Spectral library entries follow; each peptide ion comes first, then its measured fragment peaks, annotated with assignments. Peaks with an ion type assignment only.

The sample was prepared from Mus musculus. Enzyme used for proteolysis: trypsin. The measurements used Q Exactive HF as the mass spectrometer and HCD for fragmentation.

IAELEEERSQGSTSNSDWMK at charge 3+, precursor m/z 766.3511
102.055, 130 "imm. E"; 129.102, 109 "y1-H2O"
130.086, 93 "y1-NH3"; 147.113, 185 "y1"
157.134, 697 "a2"; 159.092, 153 "imm. W"
173.092, 40 "internal-AE-CO"; 185.129, 999 "b2"
201.087, 152 "internal-AE"; 215.139, 107 "internal-EL-CO"
225.123, 51 "internal-EL-H2O"; 243.134, 107 "internal-EL"
259.093, 32 "internal-EE"; 278.153, 147 "y2"
286.176, 57 "a3"; 314.171, 538 "b3"
427.253, 58 "b4"; 443.214, 52 "internal-AELE"
464.233, 272 "y3"; 579.258, 55 "y4"
666.292, 78 "y5"; 742.334, 95 "y13^2"
780.328, 78 "y6"; 798.342, 35 "y14-NH3^2"
806.855, 201 "y14^2"; 862.366, 59 "y15-H2O^2"
862.868, 92 "y15-NH3^2"; 867.368, 136 "y7"
871.376, 350 "y15^2"; 926.892, 107 "y16-H2O^2"
927.393, 152 "y16-NH3^2"; 935.900, 709 "y16^2"
968.409, 127 "y8"; 983.439, 62 "y17-H2O^2"
992.441, 663 "y17^2"; 1001.451, 32 "b18-H2O^2"
1047.958, 163 "y18-H2O^2"; 1048.454, 273 "y18-NH3^2"
1055.452, 43 "y9"; 1056.961, 763 "y18^2"
1083.478, 73 "y19-H2O^2"; 1092.482, 653 "y19^2"
1112.472, 147 "y10"; 1327.556, 45 "y12"
Estimated probability: 99%

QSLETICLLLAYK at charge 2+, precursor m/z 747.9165
101.071, 408 "a1"; 102.055, 307 "imm. E"
129.102, 529 "y1-H2O"; 130.086, 490 "y1-NH3"
136.076, 517 "imm. Y"; 147.113, 878 "y1"
188.103, 293 "a2"; 198.087, 509 "b2-H2O"
216.098, 505 "b2"; 310.176, 548 "y2"
311.171, 332 "b3-H2O"; 312.156, 252 "b3-NH3"
329.183, 224 "b3"; 381.213, 561 "y3"
494.299, 432 "y4"; 542.247, 198 "b5-NH3"
607.383, 230 "y5"; 738.911, 806 "p-H2O^2"
823.476, 999 "y7"; 870.444, 310 "b8-H2O"
936.562, 472 "y8"; 983.528, 337 "b9-H2O"
1037.608, 806 "y9"; 1166.653, 495 "y10"
1279.741, 328 "y11"
Estimated probability: 99%